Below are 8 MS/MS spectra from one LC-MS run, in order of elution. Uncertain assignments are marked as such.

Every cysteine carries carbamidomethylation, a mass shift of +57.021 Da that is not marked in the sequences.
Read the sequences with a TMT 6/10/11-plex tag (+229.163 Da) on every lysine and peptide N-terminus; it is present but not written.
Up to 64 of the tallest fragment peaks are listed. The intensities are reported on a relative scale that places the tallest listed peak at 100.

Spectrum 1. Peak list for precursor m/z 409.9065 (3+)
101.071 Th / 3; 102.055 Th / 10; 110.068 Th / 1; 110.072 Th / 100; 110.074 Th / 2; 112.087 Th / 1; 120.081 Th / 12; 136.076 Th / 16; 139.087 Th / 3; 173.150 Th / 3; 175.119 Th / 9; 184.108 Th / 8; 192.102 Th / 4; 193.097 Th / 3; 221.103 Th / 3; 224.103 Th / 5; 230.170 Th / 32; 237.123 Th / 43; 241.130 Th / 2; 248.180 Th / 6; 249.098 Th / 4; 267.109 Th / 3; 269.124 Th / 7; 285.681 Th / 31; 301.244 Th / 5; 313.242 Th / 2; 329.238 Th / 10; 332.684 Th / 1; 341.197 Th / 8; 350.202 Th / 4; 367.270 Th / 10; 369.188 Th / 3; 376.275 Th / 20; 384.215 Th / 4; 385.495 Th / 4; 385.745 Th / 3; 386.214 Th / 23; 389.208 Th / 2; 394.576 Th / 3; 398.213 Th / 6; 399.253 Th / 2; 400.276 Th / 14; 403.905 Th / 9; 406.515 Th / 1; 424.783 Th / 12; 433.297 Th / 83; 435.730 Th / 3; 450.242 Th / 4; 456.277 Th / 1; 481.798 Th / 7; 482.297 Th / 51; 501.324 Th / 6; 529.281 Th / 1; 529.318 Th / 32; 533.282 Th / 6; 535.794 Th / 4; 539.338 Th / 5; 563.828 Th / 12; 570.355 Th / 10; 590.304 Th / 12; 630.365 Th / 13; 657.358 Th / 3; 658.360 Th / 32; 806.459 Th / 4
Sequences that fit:
- VAEEHGK | 0.85
- other | 0.15
Theoretical neutral mass: 1226.7025 Da; Precursor mass error: -3.9 ppm; Backbone bonds with an ion: 6 of 6; Observed mass: 1226.698 Da
Annotated peaks:
  376.275 y1
  433.297 y2
  570.355 y3
  285.681 y3²⁺
  350.202 y4²⁺
  450.242 y6²⁺
  329.238 b1
  400.276 b2
  529.318 b3
  658.360 b4
  398.213 b5²⁺
  341.197 y4-H2O²⁺
  389.208 b5-H2O²⁺
  301.244 a1
  501.324 a3
  630.365 a4
  403.905 parent-H2O³⁺
  249.098 EH-H2O internal
  267.109 EH internal
  102.055 imm E
  110.072 imm H
  230.170 whole tag

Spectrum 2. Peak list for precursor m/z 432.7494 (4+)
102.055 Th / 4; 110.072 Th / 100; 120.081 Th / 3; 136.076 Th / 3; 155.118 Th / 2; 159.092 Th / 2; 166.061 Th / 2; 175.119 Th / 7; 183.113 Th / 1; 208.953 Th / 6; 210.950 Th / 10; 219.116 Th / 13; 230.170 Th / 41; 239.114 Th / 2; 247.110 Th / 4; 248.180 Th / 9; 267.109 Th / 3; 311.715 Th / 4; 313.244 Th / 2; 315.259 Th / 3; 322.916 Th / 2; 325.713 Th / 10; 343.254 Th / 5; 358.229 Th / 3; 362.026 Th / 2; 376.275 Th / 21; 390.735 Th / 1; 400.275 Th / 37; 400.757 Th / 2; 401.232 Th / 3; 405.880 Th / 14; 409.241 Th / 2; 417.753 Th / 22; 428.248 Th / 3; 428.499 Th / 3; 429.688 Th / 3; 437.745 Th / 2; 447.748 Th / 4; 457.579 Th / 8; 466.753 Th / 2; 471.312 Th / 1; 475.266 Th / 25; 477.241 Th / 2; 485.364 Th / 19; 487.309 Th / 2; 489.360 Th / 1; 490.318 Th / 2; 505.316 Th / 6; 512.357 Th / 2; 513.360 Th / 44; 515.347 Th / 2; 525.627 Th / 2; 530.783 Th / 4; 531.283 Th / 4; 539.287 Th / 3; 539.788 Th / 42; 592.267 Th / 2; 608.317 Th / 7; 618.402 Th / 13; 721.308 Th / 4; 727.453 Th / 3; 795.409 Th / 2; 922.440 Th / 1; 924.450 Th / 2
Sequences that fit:
- LGIHEDSTNRK | 0.99
Theoretical neutral mass: 1726.9732 Da; Precursor mass error: -2.7 ppm; Backbone bonds with an ion: 7 of 10; Observed mass: 1726.968 Da
Annotated peaks:
  376.275 y1
  417.753 y5²⁺
  475.266 y6²⁺
  539.788 y7²⁺
  608.317 y8²⁺
  405.880 y8³⁺
  343.254 b1
  400.275 b2
  513.360 b3
  325.713 b4²⁺
  447.748 b6²⁺
  515.347 y2-NH3
  409.241 y5-NH3²⁺
  466.753 y6-NH3²⁺
  530.783 y7-H2O²⁺
  315.259 a1
  485.364 a3
  428.248 parent-H2O⁴⁺
  239.114 HE-CO internal
  267.109 HE internal
  102.055 imm E
  110.072 imm H
  230.170 whole tag
  428.499 parent-H2O⁴⁺ isotope
  531.283 y7-H2O²⁺ isotope

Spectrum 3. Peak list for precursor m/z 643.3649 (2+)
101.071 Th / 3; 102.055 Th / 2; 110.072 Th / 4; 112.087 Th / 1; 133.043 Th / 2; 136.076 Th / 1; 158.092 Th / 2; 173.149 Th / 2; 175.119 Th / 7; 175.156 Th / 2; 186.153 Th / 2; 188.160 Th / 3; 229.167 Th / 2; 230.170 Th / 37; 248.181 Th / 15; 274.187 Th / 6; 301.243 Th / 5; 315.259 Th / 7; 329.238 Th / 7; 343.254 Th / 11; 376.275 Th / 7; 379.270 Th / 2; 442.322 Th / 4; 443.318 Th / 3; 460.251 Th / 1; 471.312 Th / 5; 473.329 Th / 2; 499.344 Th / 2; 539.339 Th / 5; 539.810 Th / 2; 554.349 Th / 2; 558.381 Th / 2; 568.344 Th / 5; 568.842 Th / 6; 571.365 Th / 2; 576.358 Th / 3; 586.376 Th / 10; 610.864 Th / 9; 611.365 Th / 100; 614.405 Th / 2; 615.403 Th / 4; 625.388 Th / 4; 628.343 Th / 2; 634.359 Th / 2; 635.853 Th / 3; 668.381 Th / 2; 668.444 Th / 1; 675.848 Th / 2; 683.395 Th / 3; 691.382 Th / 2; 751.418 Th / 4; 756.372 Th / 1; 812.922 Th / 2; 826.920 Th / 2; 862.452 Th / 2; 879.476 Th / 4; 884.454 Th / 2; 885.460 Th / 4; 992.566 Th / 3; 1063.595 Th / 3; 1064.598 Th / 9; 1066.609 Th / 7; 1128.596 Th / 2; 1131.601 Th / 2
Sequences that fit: unidentified
Observed mass: 1284.715 Da

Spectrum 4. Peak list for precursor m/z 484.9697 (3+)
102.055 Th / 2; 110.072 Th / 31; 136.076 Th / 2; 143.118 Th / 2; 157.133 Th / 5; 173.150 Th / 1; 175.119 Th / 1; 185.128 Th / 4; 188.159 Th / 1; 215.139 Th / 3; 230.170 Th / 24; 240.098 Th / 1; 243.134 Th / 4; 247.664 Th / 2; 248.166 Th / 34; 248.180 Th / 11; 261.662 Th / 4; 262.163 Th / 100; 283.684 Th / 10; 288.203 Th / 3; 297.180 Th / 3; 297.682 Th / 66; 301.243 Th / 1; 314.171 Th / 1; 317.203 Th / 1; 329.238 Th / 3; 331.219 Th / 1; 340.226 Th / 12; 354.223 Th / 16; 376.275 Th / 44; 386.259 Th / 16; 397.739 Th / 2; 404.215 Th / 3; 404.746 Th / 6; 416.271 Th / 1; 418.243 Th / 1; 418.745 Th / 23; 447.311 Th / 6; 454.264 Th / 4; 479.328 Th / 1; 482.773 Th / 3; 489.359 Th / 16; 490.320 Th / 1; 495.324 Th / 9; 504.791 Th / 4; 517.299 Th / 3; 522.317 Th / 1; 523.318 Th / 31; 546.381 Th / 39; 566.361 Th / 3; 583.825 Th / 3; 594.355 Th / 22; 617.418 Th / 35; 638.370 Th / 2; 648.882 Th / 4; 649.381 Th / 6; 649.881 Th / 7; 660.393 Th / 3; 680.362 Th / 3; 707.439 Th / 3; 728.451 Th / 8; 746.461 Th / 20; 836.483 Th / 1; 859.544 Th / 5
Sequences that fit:
- VGHALEAGLK | 0.99
Theoretical neutral mass: 1451.8866 Da; Precursor mass error: +0.5 ppm; Backbone bonds with an ion: 9 of 9; Observed mass: 1451.887 Da
Annotated peaks:
  376.275 y1
  489.359 y2
  546.381 y3
  617.418 y4
  746.461 y5
  859.544 y6
  329.238 b1
  386.259 b2
  523.318 b3
  262.163 b3²⁺
  594.355 b4
  297.682 b4²⁺
  707.439 b5
  354.223 b5²⁺
  836.483 b6
  418.745 b6²⁺
  454.264 b7²⁺
  482.773 b8²⁺
  728.451 y5-H2O
  301.243 a1
  495.324 a3
  566.361 a4
  157.133 AL-CO internal
  185.128 AL internal
  215.139 LE-CO internal
  243.134 LE internal
  314.171 ALE internal
  102.055 imm E
  110.072 imm H
  230.170 whole tag

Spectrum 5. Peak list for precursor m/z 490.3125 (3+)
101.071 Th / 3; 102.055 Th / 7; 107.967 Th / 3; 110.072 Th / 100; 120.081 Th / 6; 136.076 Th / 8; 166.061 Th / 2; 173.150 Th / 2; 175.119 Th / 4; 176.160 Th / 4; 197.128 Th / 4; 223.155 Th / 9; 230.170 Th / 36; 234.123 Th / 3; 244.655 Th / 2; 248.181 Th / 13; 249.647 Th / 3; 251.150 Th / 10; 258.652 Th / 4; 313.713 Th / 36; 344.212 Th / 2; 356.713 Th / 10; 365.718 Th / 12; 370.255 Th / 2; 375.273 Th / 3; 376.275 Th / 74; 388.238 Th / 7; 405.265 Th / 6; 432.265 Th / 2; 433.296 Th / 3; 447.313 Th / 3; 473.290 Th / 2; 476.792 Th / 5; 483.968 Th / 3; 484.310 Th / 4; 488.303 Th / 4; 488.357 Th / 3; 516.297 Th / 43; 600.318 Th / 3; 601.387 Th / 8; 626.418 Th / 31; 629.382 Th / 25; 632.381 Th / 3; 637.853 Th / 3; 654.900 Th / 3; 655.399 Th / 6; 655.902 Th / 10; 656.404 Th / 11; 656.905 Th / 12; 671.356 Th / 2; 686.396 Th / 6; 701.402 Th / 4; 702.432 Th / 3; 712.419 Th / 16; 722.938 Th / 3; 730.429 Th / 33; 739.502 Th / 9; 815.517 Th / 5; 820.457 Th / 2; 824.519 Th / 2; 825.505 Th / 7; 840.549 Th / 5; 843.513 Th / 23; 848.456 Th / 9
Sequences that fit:
- GTQITLHLK | 0.90
Theoretical neutral mass: 1467.9179 Da; Precursor mass error: -1.5 ppm; Backbone bonds with an ion: 6 of 8; Observed mass: 1467.916 Da
Annotated peaks:
  376.275 y1
  626.418 y3
  313.713 y3²⁺
  739.502 y4
  370.255 y4²⁺
  840.549 y5
  388.238 b2
  516.297 b3
  629.382 b4
  730.429 b5
  843.513 b6
  712.419 b5-H2O
  825.505 b6-H2O
  488.303 a3
  601.387 a4
  702.432 a5
  815.517 a6
  484.310 parent-H2O³⁺
  223.155 LH-CO internal
  251.150 LH internal
  101.071 imm Q
  110.072 imm H
  230.170 whole tag

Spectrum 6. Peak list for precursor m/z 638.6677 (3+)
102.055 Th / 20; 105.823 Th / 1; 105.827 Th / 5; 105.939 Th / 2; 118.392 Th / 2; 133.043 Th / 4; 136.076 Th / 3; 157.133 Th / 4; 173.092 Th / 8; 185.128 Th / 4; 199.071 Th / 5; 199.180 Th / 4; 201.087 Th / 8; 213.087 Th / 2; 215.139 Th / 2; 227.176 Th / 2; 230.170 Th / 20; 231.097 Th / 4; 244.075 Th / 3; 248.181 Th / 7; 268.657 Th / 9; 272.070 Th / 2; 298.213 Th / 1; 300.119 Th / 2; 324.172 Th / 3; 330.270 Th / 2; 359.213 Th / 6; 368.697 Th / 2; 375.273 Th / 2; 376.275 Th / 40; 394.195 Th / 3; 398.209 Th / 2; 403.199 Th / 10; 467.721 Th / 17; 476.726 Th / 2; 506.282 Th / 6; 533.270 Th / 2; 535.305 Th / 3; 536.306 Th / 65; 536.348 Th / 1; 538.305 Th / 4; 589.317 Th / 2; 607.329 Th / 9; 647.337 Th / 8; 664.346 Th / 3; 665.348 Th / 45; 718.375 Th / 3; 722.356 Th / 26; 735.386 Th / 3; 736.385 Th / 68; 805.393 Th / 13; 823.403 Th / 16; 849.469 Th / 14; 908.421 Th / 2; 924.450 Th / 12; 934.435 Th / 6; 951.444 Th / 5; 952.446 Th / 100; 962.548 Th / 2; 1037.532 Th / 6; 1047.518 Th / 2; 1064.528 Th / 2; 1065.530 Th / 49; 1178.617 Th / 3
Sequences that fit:
- EFTDTELIAECK | 0.99
Theoretical neutral mass: 1912.9858 Da; Precursor mass error: -2.4 ppm; Backbone bonds with an ion: 11 of 11; Observed mass: 1912.981 Da
Annotated peaks:
  376.275 y1
  536.306 y2
  268.657 y2²⁺
  665.348 y3
  736.385 y4
  368.697 y4²⁺
  849.469 y5
  962.548 y6
  359.213 b1
  506.282 b2
  607.329 b3
  722.356 b4
  823.403 b5
  952.446 b6
  1065.530 b7
  1178.617 b8
  647.337 y3-H2O
  324.172 y3-H2O²⁺
  718.375 y4-H2O
  589.317 b3-H2O
  805.393 b5-H2O
  934.435 b6-H2O
  1047.518 b7-H2O
  924.450 a6
  1037.532 a7
  157.133 IA-CO internal
  173.092 AE-CO internal
  185.128 IA internal
  199.180 LI-CO internal
  201.087 AE internal
  213.087 TE-H2O internal
  227.176 LI internal
  231.097 TE internal
  298.213 LIA internal
  102.055 imm E
  133.043 imm C(cam)
  230.170 whole tag

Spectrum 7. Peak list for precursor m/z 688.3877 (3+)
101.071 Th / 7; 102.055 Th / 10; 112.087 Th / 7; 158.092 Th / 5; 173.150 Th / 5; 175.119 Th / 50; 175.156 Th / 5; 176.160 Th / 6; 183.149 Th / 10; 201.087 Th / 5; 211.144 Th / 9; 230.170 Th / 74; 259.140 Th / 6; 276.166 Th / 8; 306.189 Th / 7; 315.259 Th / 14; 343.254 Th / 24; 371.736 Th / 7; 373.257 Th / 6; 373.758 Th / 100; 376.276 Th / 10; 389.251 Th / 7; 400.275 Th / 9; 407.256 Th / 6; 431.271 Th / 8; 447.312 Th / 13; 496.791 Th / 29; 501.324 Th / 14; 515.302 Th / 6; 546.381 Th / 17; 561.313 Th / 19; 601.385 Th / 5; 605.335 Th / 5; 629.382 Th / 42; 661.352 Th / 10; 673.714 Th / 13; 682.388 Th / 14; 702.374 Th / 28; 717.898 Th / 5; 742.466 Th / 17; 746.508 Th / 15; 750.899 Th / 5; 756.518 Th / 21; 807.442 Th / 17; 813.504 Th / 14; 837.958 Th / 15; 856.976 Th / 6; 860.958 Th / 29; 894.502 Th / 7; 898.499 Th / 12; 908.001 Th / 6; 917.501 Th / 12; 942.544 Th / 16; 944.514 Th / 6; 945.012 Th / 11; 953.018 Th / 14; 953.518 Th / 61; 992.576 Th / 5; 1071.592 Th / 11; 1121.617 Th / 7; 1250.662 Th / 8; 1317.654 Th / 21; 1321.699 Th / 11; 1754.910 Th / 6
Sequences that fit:
- LGTQLAEEMDKITR | 0.99
Theoretical neutral mass: 2062.1498 Da; Precursor mass error: -4.1 ppm; Backbone bonds with an ion: 13 of 13; Observed mass: 2062.141 Da
Annotated peaks:
  175.119 y1
  276.166 y2
  389.251 y3
  746.508 y4
  373.758 y4²⁺
  431.271 y5²⁺
  992.576 y6
  496.791 y6²⁺
  1121.617 y7
  561.313 y7²⁺
  1250.662 y8
  1321.699 y9
  661.352 y9²⁺
  717.898 y10²⁺
  860.958 y13²⁺
  343.254 b1
  400.275 b2
  501.324 b3
  629.382 b4
  742.466 b5
  813.504 b6
  942.544 b7
  1071.592 b8
  1317.654 b10
  837.958 b11²⁺
  894.502 b12²⁺
  158.092 y1-NH3
  259.140 y2-NH3
  315.259 a1
  601.385 a4
  682.388 parent-H2O³⁺
  201.087 AE internal
  101.071 imm Q
  102.055 imm E
  112.087 imm R-NH3
  230.170 whole tag

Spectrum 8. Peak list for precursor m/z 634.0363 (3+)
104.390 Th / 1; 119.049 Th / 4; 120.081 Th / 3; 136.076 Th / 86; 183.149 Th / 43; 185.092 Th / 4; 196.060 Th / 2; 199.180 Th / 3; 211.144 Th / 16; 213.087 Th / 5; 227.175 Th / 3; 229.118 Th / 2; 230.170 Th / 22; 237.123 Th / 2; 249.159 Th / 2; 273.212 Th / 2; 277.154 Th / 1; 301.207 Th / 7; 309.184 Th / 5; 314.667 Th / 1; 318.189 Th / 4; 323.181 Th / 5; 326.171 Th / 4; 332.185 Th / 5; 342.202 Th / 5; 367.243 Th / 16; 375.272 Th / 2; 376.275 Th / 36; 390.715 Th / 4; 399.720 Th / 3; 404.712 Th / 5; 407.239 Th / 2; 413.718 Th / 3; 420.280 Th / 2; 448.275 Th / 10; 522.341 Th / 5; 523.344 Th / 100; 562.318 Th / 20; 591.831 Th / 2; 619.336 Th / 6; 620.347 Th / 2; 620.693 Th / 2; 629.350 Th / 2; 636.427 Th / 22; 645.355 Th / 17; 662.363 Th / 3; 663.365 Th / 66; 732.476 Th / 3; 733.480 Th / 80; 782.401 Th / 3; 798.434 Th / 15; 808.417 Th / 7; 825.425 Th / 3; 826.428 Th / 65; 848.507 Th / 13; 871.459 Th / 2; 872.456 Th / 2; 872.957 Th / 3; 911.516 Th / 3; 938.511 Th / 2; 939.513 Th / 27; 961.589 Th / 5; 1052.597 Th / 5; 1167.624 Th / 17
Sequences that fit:
- AFNTYILDPIFK | 0.99
Theoretical neutral mass: 1899.0912 Da; Precursor mass error: -2.2 ppm; Backbone bonds with an ion: 11 of 11; Observed mass: 1899.087 Da
Annotated peaks:
  376.275 y1
  523.344 y2
  636.427 y3
  733.480 y4
  367.243 y4²⁺
  848.507 y5
  961.589 y6
  301.207 b1
  448.275 b2
  562.318 b3
  663.365 b4
  826.428 b5
  939.513 b6
  1052.597 b7
  1167.624 b8
  645.355 b4-H2O
  808.417 b5-H2O
  273.212 a1
  420.280 a2
  798.434 a5
  911.516 a6
  183.149 PI-CO internal
  185.092 DP-CO internal
  199.180 IL-CO internal
  211.144 PI internal
  213.087 DP internal
  227.175 IL internal
  229.118 LD internal
  249.159 YI-CO internal
  277.154 YI internal
  326.171 LDP internal
  342.202 ILD internal
  120.081 imm F
  136.076 imm Y
  230.170 whole tag

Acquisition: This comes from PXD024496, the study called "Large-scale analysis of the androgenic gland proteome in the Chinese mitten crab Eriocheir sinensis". The sample under study is from Eriocheir sinensis. Androgenic glands ground in liquid nitrogen, sonicated in lysis buffer, proteins digested; peptides likely fractionated and analysed by LC-MS/MS on a Q Exactive HF. Sample details: material: androgenic gland. Protease: trypsin. The instrument was Q Exactive HF, and the fragmentation method was HCD.